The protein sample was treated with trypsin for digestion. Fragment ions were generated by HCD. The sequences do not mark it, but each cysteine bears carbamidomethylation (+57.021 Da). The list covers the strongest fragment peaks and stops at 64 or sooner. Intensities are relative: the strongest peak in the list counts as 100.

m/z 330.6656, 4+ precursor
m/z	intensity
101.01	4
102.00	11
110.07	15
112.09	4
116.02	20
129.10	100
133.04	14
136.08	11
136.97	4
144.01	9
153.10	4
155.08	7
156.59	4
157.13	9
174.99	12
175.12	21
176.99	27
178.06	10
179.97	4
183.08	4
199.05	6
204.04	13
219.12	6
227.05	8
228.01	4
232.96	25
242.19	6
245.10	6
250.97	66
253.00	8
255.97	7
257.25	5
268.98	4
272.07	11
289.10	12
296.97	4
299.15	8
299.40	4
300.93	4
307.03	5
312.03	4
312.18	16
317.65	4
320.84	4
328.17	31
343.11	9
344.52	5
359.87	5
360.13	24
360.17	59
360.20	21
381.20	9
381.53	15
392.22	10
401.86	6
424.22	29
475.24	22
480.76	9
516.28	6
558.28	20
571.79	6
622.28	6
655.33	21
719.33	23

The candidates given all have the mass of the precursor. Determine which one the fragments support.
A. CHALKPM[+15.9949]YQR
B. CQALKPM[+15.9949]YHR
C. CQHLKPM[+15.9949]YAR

B: CQALKPM[+15.9949]YHR.

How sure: high, 99%
Peak identities: 110.07 immonium H, 112.09 immonium R-17, 133.04 a1, 136.08 immonium Y, 156.59 y2^2+, 175.12 y1, 272.07 b2-17, 289.10 b2, 312.18 y2, 320.84 y7^3+, 328.17 y5-64^2+, 343.11 b3-17, 344.52 y8^3+, 360.13 b3, 360.17 y5^2+, 392.22 y6-64^2+, 424.22 y6^2+, 475.24 y3, 480.76 y7^2+, 516.28 y8^2+, 558.28 y4-64, 571.79 y9-17^2+, 622.28 y4, 655.33 y5-64, 719.33 y5